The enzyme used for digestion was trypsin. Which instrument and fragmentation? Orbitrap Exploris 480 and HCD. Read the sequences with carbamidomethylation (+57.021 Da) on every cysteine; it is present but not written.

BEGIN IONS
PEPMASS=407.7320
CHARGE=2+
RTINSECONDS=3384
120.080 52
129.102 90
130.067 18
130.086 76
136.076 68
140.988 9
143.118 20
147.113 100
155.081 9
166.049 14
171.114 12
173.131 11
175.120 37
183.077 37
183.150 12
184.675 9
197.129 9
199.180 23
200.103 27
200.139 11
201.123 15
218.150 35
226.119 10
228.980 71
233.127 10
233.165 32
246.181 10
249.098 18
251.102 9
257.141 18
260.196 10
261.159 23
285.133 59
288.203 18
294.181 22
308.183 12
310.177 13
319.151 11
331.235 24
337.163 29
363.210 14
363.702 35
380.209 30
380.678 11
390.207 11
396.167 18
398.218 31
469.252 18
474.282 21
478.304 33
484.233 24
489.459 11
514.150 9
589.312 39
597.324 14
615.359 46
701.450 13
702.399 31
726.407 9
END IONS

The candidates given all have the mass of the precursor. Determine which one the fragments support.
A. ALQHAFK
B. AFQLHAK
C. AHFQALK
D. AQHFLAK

D, peptide AQHFLAK. Looking at matched b and y ions, we get 2 for A, 3 for B, 4 for C and 9 for D.

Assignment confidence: confident
Annotated peaks: [(147.11, "y(1)+"), (218.15, "y(2)+"), (331.24, "y(3)+"), (478.30, "y(4)+"), (615.36, "y(5)+"), (308.18, "y(5)++"), (200.10, "b(2)+"), (337.16, "b(3)+"), (484.23, "b(4)+"), (129.10, "y(1)-H2O+"), (130.09, "y(1)-NH3+"), (200.14, "y(2)-H2O+"), (201.12, "y(2)-NH3+"), (363.70, "y(6)-NH3++"), (183.08, "b(2)-NH3+"), (319.15, "b(3)-H2O+"), (398.22, "int. HFL"), (120.08, "Imm-F")]